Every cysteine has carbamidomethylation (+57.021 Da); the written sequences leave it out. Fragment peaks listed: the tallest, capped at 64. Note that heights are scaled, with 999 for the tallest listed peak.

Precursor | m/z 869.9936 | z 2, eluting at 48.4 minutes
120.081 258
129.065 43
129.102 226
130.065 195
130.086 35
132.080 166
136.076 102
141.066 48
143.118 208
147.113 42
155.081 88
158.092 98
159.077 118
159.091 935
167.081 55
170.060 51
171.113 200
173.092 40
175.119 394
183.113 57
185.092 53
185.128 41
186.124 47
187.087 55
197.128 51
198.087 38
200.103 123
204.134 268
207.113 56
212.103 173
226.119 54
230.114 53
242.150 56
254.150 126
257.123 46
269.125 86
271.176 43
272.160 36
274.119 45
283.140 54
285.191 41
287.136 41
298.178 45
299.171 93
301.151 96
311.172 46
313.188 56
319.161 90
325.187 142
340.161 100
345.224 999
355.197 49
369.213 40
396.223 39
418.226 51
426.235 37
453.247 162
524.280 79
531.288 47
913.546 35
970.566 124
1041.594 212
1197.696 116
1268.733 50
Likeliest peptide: GALGTAAGVAGGVLLADGIR, confident, 99%
Mods: none
Calculated monoisotopic mass: 1737.9737 Da
Cleavages seen: 10 of 19
Measured neutral mass: 1737.973 Da
Residues whose order the peaks leave open: G1-A2, T5-A6, G8-A10, G12-L15, A16-D17, G18-I19
Annotated peaks:
175.119,y1
345.224,y3
531.288,y5
913.546,y9
970.566,y10
1197.696,y13
1268.733,y14
129.065,b2
242.150,b3
299.171,b4
158.092,y1-NH3
271.176,y2-NH3
453.247,b6-H2O
524.280,b7-H2O
200.103,int. AAG
212.103,int. GTA-H2O
230.114,int. GTA
254.150,int. LGT-H2O
272.160,int. LGT
301.151,int. GTAA

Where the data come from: Conditions of this sample: organism: bioreactor microbial community (Methylocystis, Pseudoxanthomonas, Meiothermus); treatment: methane with selenate as electron acceptor. Digest: trypsin. Instrument used: Q Exactive Plus. Fragmentation used: HCD.